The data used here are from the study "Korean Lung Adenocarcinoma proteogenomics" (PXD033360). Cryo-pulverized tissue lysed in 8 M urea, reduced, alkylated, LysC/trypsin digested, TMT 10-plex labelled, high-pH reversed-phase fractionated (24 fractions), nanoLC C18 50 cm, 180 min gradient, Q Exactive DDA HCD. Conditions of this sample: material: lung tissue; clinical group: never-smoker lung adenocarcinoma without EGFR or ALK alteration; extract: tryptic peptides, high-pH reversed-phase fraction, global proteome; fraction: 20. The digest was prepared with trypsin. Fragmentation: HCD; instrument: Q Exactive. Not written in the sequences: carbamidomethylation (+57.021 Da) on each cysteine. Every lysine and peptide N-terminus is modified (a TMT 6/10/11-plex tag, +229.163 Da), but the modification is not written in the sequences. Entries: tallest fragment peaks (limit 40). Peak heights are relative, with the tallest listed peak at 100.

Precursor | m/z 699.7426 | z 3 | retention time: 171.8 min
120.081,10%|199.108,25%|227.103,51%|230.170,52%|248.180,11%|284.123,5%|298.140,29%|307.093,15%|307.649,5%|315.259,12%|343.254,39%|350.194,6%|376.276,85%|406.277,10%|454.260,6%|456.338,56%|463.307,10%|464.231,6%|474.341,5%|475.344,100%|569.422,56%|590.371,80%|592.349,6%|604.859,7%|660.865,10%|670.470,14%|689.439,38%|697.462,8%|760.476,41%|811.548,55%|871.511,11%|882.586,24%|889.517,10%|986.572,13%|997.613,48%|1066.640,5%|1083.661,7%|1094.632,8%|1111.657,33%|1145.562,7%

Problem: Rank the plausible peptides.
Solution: LLLEIADNPEAVDVK, probability 99%

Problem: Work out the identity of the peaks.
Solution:
mz,ion
199.108,internal PE-CO
227.103,internal PE
230.170,intact tag
298.140,internal PEA
315.259,a1
343.254,b1
376.276,y1
456.338,b2
475.344,y2
569.422,b3
590.371,y3
689.439,y4
760.476,y5
811.548,b5
871.511,y6-H2O
882.586,b6
889.517,y6
986.572,y7
997.613,b7
1083.661,a8
1094.632,b8-NH3
1111.657,b8

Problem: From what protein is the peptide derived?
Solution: Serine/threonine-protein phosphatase 6 regulatory ankyrin repeat subunit B (ANKRD44, Q8N8A2), residues 652 to 666.

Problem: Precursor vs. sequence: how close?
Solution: Expected m/z 699.7451; deviation -3.6 ppm.

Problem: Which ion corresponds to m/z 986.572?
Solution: At m/z 986.572 the ion is y7, which denotes the last 7 residues (PEAVDVK), charge 1+.

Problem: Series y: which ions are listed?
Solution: y1, y2, y3, y4, y5, y6 and y7.